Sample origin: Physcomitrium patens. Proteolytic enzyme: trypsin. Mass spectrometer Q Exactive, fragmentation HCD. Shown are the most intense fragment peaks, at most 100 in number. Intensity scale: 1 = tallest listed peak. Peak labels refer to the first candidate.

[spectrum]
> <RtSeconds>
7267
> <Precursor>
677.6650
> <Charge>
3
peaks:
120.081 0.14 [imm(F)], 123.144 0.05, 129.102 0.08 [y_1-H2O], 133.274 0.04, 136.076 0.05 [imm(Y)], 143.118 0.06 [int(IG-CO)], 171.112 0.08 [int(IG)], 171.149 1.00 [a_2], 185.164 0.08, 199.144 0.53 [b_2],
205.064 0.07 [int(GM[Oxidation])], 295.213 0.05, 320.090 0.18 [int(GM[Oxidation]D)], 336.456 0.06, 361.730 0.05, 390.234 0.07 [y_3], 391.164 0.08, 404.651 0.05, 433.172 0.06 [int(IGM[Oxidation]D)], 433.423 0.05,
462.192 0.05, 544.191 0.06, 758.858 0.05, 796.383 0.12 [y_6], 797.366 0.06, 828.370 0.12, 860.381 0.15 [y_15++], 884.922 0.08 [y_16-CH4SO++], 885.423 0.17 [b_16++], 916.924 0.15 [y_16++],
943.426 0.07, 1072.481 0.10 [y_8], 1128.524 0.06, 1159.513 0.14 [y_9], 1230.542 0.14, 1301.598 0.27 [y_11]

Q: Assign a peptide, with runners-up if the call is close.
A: VVIGM[Oxidation]DVAASEFYNEKDK
Conf.: 99%

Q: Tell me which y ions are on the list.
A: y3, y6, y8, y9, y11, y15 and y16.

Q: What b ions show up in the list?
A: b2 and b16.

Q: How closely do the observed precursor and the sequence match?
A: By calculation the m/z is 677.6628, which means an error of +3.2 ppm.

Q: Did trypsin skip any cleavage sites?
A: Number missed: 1, directly after K16.